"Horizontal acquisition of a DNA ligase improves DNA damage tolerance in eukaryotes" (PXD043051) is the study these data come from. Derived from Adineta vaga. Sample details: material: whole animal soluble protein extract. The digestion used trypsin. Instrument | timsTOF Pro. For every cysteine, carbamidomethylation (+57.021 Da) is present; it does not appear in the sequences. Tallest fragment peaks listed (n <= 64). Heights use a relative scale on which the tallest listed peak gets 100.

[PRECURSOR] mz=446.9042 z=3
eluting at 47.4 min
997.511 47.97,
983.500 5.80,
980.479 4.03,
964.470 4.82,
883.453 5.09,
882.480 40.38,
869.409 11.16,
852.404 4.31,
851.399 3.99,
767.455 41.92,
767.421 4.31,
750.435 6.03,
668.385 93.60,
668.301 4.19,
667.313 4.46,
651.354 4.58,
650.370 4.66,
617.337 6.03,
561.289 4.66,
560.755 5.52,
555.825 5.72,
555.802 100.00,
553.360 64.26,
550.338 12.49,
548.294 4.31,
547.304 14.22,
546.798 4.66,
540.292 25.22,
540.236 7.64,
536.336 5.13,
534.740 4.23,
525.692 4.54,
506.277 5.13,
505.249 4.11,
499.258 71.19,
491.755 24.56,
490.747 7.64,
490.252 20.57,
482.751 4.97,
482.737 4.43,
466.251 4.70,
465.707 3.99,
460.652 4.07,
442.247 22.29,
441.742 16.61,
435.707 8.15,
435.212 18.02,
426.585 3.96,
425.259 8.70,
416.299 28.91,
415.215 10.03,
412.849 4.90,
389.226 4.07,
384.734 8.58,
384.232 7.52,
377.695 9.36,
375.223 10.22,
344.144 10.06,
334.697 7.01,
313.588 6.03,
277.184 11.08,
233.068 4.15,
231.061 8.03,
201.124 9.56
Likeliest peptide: DLIDDVDHLRK
Estimated confidence: very high, 99%
Calculated mass: 1337.6939 Da
Explained intensity: 67%
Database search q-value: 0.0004
Order not shown by the fragments: D1-L2, L9-K11
Peak labels: y_9^2 555.802; y_5 668.385; y_8^2 499.258; y_4 553.360; y_8 997.511; y_6 767.455; y_7 882.480; y_3 416.299; y_8-H2O^2 490.252; y_7^2 441.742; y_4^2 277.184; y_6-H2O^2 375.223; int(IDD) 344.144; a_2 201.124; int(DD) 231.061; y_8-NH3^2 490.747; y_6^2 384.232; y_5^2 334.697; y_6-NH3 750.435; y_4-NH3 536.336; y_9-H2O^2 546.798; y_5-H2O 650.370; y_5-NH3 651.354; y_8-NH3 980.479